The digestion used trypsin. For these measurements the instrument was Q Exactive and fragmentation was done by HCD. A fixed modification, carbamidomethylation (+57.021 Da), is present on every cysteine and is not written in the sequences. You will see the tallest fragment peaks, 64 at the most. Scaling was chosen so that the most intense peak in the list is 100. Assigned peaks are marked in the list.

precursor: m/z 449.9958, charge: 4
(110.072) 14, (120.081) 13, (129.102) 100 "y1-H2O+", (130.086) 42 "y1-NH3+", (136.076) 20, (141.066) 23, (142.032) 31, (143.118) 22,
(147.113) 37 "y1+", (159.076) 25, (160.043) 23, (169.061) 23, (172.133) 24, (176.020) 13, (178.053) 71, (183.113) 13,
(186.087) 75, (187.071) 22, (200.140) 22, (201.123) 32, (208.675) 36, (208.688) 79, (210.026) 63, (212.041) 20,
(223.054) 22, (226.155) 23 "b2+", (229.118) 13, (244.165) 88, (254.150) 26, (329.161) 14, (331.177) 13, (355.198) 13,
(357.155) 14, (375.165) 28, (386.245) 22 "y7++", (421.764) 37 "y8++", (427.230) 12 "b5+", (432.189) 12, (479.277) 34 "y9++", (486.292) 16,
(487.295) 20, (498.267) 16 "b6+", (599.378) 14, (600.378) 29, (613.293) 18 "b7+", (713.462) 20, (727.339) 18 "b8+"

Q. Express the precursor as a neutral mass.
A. Neutral mass: 1795.954 Da; formula: (m/z − 1.00728) × 4.

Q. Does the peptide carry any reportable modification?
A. None.

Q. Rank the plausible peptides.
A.
* KPGGSADNLDAALRVANK, probability 0.99